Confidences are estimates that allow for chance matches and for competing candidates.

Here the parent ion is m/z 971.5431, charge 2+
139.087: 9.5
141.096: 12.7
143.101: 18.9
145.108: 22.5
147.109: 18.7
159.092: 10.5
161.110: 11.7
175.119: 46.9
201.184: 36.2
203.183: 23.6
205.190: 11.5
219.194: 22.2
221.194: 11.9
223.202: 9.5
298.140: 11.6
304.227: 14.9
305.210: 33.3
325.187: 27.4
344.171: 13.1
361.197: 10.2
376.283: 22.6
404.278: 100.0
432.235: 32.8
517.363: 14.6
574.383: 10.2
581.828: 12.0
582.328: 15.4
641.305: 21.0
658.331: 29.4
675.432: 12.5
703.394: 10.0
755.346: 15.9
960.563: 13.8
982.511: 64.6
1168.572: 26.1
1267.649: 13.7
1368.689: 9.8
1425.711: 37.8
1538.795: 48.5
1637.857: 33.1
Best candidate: (+304.21)-VLGTVGEPINPEAWR
Chance of being right: 0.99
Elemental formula: C81[13C]7H140N23[15N]O25
Calculated mass: 1941.0627 Da
Matched intensity: 68%
Cleavages seen: 10 of 14
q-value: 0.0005
Source protein: Acetyl-coenzyme A synthetase (PHATRDRAFT_22974, B7G9F0)
Protein positions: 399-413
Taxon: Phaeodactylum tricornutum
Measured neutral mass: 1941.072 Da
Residues the ladder does not order: G6-E7, P8-N10, P11-E12
What each peak is: 159.092 [Imm-W], 175.119 [y1+], 298.140 [int(PEA)], 305.210 [whole tag], 325.187 [int(PIN)], 344.171 [y2-NH3+], 361.197 [y2+], 376.283 [a1+], 404.278 [b1+], 432.235 [y3+], 517.363 [b2+], 574.383 [b3+], 641.305 [y5-NH3+], 658.331 [y5+], 675.432 [b4+], 755.346 [y6-NH3+], 960.563 [b7+], 982.511 [y8+], 1168.572 [y10+], 1267.649 [y11+], 1368.689 [y12+], 1425.711 [y13+], 1538.795 [y14+]

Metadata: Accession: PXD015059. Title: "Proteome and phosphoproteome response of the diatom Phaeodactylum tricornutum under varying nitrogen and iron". This one is from Phaeodactylum tricornutum. Sample details: material: cells. Digestion was done with trypsin. Instrument for these spectra: LTQ Orbitrap Velos.